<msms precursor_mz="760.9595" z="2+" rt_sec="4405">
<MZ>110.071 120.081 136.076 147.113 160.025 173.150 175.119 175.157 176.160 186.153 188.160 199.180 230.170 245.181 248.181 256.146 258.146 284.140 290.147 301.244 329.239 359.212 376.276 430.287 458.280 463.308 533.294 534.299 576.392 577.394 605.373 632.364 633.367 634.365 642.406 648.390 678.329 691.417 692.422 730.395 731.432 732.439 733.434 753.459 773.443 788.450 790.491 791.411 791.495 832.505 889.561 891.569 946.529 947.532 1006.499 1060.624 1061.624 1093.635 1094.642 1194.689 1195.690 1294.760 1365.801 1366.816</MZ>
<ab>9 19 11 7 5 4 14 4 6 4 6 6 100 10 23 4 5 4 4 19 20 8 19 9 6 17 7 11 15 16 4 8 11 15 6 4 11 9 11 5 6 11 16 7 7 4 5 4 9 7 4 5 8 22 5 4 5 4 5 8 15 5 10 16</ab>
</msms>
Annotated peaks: [(230.170, "cleaved tag"), (329.239, "b1"), (376.276, "y1"), (301.244, "a1"), (463.308, "y2"), (576.392, "y3"), (691.417, "y4"), (430.287, "b2"), (632.364, "b4"), (533.294, "b3"), (731.432, "b5"), (790.491, "y5"), (889.561, "y6")]
Possible peptides:
1) [TMT6plex]-VTCVVVDISK[TMT6plex] 99%
Elemental formula: C62[13C]8H123N13[15N]2O19S; Error: -0.3 ppm; Intensity explained: 36%; Bonds covered: 9 of 9; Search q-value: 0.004; Precursor neutral mass: 1519.904 Da; Residues whose order the peaks leave open: none

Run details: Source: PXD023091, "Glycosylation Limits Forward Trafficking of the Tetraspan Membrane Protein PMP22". Species sampled: Homo sapiens. Sample details: strain: HEK293; material: cell lysate; treatment: anti-myc co-immunoprecipitation (PMP22 bait); extract: anti-myc immunoprecipitate; method: TMT 6-plex, MudPIT LC-MS/MS. Enzyme: trypsin. Fragmentation = HCD.